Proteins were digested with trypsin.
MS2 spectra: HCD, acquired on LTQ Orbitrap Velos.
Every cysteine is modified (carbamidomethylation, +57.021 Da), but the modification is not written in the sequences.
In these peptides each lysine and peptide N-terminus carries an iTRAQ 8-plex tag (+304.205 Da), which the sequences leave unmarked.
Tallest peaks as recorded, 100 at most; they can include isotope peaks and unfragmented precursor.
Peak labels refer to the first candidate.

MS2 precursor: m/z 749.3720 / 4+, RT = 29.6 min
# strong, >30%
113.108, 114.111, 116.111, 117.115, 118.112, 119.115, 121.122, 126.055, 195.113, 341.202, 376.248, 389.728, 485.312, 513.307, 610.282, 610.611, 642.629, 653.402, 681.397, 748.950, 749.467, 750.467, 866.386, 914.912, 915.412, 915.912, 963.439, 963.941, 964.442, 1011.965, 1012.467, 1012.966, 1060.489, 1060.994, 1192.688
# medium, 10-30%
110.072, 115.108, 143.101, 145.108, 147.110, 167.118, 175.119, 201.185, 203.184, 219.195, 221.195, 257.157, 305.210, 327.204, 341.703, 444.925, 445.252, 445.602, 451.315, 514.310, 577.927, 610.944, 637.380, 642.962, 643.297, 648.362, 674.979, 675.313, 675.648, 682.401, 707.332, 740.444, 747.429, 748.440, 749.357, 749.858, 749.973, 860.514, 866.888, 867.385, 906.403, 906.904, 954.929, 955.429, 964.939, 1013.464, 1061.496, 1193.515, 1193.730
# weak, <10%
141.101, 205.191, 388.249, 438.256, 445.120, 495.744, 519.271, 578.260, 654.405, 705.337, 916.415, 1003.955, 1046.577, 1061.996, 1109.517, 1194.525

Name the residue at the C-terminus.
R = arginine.

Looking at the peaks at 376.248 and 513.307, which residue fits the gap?
The residue matching the gap of 137.059 is histidine (H), residue mass 137.059.

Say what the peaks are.
  175.119 y1 +R
  519.271 y4 +CLA
  705.337 y6 +GE
  495.744 y8 2+ +ER
  866.386 y14 2+
  577.927 y14 3+
  914.912 y15 2+ +P
  610.282 y15 3+
  963.439 y16 2+ +P
  642.629 y16 3+
  1011.965 y17 2+ +P
  674.979 y17 3+
  1060.489 y18 2+ +P
  707.332 y18 3+
  376.248 b1 +A
  513.307 b2 +H
  257.157 b2 2+
  681.397 b4 +PA
  341.202 b4 2+
  389.728 b5 2+ +P
  438.256 b6 2+ +P
  906.403 y15-NH3 2+
  954.929 y16-NH3 2+
  485.312 a2
  653.402 a4
  167.118 internal PP-CO
  195.113 internal PP
  110.072 imm(H)
  305.210 intact tag
  113.108 reporter ion
  114.111 reporter ion
  115.108 reporter ion
  116.111 reporter ion
  117.115 reporter ion
  118.112 reporter ion
  119.115 reporter ion
  121.122 reporter ion
  341.703 b4 2+ isotope
  514.310 b2 isotope
  578.260 y14 3+ isotope
  610.611 y15 3+ isotope
  610.944 y15 3+ 2nd isotope
  642.962 y16 3+ isotope
  643.297 y16 3+ 2nd isotope
  654.405 a4 isotope
  675.313 y17 3+ isotope
  675.648 y17 3+ 2nd isotope
  682.401 b4 isotope
  866.888 y14 2+ isotope
  867.385 y14 2+ 2nd isotope
  906.904 y15-NH3 2+ isotope
  915.412 y15 2+ isotope
  915.912 y15 2+ 2nd isotope
  916.415 y15 2+ 3rd isotope
  955.429 y16-NH3 2+ isotope
  963.941 y16 2+ isotope
  964.442 y16 2+ 2nd isotope
  964.939 y16 2+ 3rd isotope
  1012.467 y17 2+ isotope
  1012.966 y17 2+ 2nd isotope
  1013.464 y17 2+ 3rd isotope
  1060.994 y18 2+ isotope
  1061.496 y18 2+ 2nd isotope
  1061.996 y18 2+ 3rd isotope

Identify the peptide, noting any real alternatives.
{"AHPAPPPPPPPQEEEEERGECLAR": "99%"}

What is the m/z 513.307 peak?
m/z 513.307: b2, the first 2 residues (AH), charge 1+.